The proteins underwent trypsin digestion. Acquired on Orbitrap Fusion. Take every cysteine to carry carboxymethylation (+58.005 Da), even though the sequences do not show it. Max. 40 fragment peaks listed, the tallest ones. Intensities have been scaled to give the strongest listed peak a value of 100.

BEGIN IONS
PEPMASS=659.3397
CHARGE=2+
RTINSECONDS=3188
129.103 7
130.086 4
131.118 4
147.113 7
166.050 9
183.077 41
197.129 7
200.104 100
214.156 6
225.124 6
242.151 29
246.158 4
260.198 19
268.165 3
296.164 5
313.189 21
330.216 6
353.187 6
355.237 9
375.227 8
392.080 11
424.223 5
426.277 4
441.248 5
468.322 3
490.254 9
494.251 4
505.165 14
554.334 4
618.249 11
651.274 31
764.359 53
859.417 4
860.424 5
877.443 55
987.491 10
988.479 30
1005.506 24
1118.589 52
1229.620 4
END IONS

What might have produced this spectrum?
AQLQILCDDLK 99%

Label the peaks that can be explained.
129.103: y1-H2O, 130.086: y1-NH3, 147.113: y1, 183.077: b2-NH3, 200.104: b2, 214.156: QL-CO internal, 242.151: QL internal, 260.198: y2, 296.164: b3-NH3, 313.189: b3, 355.237: LQI internal, 375.227: y3, 392.080: CDD internal, 424.223: b4-NH3, 441.248: b4, 468.322: LQIL internal, 490.254: y4, 494.251: y8-H2O 2+, 505.165: LCDD internal, 554.334: b5, 651.274: y5, 764.359: y6, 859.417: y7-H2O, 860.424: y7-NH3, 877.443: y7, 987.491: y8-H2O, 988.479: y8-NH3, 1005.506: y8, 1118.589: y9, 1229.620: y10-NH3

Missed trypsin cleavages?
None.

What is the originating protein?
Paramyosin (MEDL_24660, A0A8S3RM96), residues 232 to 242.

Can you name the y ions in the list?
y1, y2, y3, y4, y5, y6, y7, y8 and y9.